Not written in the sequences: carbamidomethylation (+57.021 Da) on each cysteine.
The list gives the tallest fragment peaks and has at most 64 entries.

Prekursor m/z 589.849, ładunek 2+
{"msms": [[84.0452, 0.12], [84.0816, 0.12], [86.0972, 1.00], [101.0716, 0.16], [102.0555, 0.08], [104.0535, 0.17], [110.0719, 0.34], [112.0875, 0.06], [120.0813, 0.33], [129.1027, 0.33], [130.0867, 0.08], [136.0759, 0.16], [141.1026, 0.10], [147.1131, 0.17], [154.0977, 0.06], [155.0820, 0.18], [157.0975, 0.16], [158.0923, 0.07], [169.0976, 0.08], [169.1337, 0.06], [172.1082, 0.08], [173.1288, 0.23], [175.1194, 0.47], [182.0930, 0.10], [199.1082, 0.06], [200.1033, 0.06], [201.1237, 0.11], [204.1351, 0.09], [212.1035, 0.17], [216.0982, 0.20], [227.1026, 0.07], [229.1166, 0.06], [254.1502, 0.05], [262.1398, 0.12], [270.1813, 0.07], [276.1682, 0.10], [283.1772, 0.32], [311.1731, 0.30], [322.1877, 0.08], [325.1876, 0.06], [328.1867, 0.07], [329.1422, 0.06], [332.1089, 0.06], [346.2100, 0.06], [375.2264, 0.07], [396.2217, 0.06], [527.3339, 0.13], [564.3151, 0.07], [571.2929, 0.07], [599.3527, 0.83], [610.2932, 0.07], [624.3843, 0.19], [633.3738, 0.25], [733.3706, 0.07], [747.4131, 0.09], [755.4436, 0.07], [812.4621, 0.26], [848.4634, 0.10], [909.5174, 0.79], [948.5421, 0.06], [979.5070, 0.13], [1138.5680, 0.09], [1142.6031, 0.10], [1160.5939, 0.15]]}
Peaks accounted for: {"84.08": "K-NH3 immonium", "86.10": "L/I immonium", "129.10": "a(2)", "130.09": "y(1)-NH3", "147.11": "y(1)", "157.10": "b(2)", "200.10": "internal AAG", "204.14": "y(2)", "212.10": "internal PGG", "254.15": "internal GVP", "270.18": "b(3)", "311.17": "internal PGGV", "325.19": "internal LPGG", "346.21": "y(4)", "396.22": "internal PGVAA", "599.35": "y(7)", "755.44": "y(9)", "812.46": "y(10)", "909.52": "y(11)"}
Candidates, best first:
- GVLPGGVPGVAAGK, firm
Modified residues: none
Chemical formula: C53H91N15O15
Bonds covered: 8 of 13
Source protein: Alanine dehydrogenase (ald2, A0ABY3Z976)
Organism: Streptomyces rimosus
Precursor neutral mass: 1177.683 Da
Residues whose order the peaks leave open: G1-V2, G6-V7, P8-V10

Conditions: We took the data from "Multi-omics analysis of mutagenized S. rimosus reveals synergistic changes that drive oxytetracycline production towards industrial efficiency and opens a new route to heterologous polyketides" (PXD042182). Organism(s): Streptomyces rimosus subsp. rimosus. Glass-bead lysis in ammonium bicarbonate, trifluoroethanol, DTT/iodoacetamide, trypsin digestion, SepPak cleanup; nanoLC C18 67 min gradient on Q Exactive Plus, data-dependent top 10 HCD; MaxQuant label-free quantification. Experimental condition: material: cells. Proteolysis: trypsin. Fragment peaks have been charge-reduced to 1+ wherever their charge could be determined.